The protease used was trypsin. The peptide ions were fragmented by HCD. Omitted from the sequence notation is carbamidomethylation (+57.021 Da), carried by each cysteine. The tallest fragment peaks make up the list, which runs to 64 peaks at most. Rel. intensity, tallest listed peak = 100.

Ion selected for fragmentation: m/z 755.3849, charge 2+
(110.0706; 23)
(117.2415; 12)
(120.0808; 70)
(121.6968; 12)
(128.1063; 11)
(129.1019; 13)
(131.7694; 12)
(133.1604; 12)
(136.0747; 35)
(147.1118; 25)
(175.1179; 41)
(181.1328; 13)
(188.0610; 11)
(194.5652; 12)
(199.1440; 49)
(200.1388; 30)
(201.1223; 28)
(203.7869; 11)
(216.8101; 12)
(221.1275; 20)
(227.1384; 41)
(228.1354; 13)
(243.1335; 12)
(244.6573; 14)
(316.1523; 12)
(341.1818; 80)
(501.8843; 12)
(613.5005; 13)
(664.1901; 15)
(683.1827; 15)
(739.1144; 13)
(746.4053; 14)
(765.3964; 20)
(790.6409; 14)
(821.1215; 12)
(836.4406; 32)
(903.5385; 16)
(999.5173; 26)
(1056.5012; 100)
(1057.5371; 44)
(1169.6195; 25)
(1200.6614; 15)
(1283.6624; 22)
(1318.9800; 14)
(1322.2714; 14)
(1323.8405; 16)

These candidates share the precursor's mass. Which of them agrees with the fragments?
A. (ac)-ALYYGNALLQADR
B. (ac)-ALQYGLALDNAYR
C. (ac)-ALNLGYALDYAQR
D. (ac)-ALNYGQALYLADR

(ac)-ALNLGYALDYAQR, candidate C.

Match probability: 98%
Fragment ions: {"136.0747": "immonium Y", "175.1179": "y1", "199.1440": "a2", "227.1384": "b2", "341.1818": "b3", "765.3964": "y6", "836.4406": "y7", "1056.5012": "y9", "1283.6624": "y11"}